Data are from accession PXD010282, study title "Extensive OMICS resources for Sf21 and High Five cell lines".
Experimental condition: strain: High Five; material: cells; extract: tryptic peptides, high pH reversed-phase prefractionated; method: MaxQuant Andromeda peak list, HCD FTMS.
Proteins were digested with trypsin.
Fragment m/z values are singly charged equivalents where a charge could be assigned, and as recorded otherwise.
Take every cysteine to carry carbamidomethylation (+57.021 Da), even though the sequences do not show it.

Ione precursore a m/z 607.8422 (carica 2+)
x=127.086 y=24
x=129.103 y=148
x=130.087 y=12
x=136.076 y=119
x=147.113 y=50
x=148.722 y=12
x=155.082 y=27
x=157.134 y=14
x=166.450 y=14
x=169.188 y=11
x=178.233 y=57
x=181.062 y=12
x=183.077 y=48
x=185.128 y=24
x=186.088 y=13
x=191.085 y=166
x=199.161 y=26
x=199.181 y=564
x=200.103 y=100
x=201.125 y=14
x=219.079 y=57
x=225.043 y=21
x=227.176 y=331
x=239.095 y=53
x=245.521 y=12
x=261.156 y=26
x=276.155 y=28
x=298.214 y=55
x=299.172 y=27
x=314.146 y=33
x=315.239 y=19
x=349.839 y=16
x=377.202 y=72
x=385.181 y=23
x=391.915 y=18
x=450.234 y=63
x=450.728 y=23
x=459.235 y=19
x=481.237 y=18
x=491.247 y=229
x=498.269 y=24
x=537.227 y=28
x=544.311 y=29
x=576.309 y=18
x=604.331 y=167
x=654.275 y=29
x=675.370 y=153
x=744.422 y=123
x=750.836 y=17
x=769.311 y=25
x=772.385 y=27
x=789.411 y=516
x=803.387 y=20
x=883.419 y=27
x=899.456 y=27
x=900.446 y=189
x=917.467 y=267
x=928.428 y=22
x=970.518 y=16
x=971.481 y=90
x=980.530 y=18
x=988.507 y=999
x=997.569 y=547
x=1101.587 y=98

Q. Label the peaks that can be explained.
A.
* 147.113 = y(1)+ +K
* 276.155 = y(2)+ +E
* 377.202 = y(3)+ +T
* 491.247 = y(4)+ +N
* 604.331 = y(5)+ +I
* 675.370 = y(6)+ +A
* 789.411 = y(7)+ +N
* 917.467 = y(8)+ +Q
* 459.235 = y(8)++
* 988.507 = y(9)+ +A
* 1101.587 = y(10)+ +L
* 227.176 = b(2)+ +LL
* 298.214 = b(3)+ +A
* 129.103 = y(1)-H2O+
* 130.087 = y(1)-NH3+
* 772.385 = y(7)-NH3+
* 899.456 = y(8)-H2O+
* 900.446 = y(8)-NH3+
* 450.234 = y(8)-H2O++
* 450.728 = y(8)-NH3++
* 971.481 = y(9)-NH3+
* 199.181 = a(2)+
* 157.134 = internal-LA-CO
* 185.128 = internal-LA
* 186.088 = internal-NA
* 200.103 = internal-AQ
* 299.172 = internal-NAI
* 314.146 = internal-AQN
* 385.181 = internal-AQNA

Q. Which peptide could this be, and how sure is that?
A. LLAQNAINTEK
ID confidence: 99%
Competing matches: none

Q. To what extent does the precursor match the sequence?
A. The expected m/z is 607.8406, making the error +2.6 ppm.